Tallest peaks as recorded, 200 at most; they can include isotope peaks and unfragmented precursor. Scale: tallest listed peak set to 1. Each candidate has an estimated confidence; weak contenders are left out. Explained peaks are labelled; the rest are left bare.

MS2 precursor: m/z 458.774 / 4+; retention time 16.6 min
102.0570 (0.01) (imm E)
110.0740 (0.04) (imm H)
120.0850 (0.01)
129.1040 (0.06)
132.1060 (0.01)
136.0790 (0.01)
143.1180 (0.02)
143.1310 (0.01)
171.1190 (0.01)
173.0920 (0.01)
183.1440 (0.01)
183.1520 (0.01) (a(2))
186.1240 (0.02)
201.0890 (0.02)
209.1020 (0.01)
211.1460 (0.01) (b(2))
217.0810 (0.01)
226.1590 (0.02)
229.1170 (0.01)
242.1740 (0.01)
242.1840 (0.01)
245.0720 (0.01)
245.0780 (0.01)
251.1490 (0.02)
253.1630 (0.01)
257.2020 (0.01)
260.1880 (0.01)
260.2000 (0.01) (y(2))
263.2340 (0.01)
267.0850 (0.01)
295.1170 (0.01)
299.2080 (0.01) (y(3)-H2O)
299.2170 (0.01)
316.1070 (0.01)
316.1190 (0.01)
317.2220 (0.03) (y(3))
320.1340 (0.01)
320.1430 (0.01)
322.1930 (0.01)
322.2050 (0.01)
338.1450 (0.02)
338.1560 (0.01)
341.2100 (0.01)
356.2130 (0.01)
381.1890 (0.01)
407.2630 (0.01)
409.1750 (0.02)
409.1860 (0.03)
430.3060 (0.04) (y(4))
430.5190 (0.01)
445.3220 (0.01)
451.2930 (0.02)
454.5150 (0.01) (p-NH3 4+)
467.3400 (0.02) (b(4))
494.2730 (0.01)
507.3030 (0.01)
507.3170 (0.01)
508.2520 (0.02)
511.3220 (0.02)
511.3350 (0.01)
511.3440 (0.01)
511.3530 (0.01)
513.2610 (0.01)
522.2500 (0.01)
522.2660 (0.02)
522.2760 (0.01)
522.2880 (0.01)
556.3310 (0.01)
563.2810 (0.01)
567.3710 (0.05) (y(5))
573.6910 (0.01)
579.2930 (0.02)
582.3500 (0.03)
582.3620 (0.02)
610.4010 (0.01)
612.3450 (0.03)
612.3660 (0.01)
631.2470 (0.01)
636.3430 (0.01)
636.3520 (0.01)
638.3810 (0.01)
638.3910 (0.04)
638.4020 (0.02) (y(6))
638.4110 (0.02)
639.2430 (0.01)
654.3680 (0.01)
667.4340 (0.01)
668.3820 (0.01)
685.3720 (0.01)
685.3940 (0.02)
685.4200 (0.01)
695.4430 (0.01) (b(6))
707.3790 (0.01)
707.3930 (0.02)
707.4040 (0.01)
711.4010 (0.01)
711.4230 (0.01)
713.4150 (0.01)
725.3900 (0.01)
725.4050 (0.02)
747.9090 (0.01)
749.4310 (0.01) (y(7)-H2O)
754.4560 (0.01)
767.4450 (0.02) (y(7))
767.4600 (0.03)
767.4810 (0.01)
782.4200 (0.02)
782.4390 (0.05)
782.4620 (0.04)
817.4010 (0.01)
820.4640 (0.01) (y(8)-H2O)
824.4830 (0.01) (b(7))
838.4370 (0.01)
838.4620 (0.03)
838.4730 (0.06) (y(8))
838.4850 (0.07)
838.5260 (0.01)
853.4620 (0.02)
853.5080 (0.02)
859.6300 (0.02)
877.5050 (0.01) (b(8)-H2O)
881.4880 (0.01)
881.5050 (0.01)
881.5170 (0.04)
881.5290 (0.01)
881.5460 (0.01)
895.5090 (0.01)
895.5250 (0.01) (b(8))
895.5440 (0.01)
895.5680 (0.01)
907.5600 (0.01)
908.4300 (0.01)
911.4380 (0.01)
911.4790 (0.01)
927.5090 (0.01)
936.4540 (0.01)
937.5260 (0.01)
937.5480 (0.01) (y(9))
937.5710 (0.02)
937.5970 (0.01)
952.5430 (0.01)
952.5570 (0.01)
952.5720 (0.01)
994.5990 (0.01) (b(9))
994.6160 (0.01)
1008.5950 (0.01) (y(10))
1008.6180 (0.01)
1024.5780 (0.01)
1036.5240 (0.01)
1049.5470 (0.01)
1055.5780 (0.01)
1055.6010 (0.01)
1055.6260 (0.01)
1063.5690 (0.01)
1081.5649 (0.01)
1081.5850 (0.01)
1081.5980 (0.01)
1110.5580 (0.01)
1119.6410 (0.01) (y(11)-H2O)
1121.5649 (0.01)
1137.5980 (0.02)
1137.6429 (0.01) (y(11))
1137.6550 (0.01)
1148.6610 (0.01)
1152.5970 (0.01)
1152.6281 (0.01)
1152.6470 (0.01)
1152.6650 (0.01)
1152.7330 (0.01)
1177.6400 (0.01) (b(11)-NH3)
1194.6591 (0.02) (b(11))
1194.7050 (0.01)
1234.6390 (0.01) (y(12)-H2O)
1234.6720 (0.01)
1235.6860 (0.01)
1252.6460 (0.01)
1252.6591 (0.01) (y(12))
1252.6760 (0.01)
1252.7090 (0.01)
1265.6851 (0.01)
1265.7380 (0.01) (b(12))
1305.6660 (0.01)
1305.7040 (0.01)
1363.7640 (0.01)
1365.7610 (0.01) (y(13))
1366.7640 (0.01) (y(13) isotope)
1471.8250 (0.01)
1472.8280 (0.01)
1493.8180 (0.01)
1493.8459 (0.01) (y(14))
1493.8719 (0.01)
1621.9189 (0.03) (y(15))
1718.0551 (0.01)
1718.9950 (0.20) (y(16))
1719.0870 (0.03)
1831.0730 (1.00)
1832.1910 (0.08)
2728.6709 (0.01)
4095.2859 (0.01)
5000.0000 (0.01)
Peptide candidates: {"LPKKLDEAVAEAHLGKL": "very high"}
Modified residues: none | Molecular formula: C83H142N22O24 | Share of listed intensity explained: 19% | Bond coverage: 15 of 16 | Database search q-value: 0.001 | Protein match: Adenosylhomocysteinase (AHCY, P23526) | Residues: 386-402 | Precursor neutral mass: 1831.067 Da | Order not fixed by the main ion series: K16-L17

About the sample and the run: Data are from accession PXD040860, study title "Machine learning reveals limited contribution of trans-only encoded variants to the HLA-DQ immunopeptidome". Sample origin: Homo sapiens. The sample: run type: fraction series; strain: IHW09090; material: HLA-homozygous B lymphoblastoid cells; medium: RPMI with 15% fetal bovine serum and sodium pyruvate; extract: HLA-DQ-bound peptides (SPVL3 antibody affinity eluate); fraction: RP-HPLC fraction 22. Take into account that no protease digestion was applied to these peptides. Measurements were performed with TripleTOF 5600 as the instrument.